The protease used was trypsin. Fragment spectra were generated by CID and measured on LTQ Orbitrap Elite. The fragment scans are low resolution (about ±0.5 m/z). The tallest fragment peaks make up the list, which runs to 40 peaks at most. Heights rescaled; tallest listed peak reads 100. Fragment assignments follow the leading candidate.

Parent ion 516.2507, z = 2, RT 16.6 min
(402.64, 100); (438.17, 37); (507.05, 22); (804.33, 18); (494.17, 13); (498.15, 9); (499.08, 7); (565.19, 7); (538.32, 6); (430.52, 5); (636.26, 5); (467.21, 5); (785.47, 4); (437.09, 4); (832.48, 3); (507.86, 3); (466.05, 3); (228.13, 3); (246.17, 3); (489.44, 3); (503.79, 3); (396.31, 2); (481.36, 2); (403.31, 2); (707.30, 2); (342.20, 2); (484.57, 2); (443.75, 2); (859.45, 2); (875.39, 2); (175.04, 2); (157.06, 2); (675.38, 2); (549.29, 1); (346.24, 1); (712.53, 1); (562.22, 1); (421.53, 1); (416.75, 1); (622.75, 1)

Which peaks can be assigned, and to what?
437.09: y3 +M[Oxidation]DR, 494.17: y4 +G, 565.19: y5 +A, 636.26: y6 +A, 707.30: y7 +A, 804.33: y8 +P, 402.64: y8^2, 438.17: y9^2 +A, 228.13: b3 +GVA, 396.31: b5 +PA, 467.21: b6 +A, 538.32: b7 +A, 507.05: precursor-18^2

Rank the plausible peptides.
{"GVAPAAAGM[Oxidation]DR": "99%"}

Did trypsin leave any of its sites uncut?
None.

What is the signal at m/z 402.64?
The identity of the m/z 402.64 peak is y8^2: the last 8 residues (PAAAGMDR), charge 2+.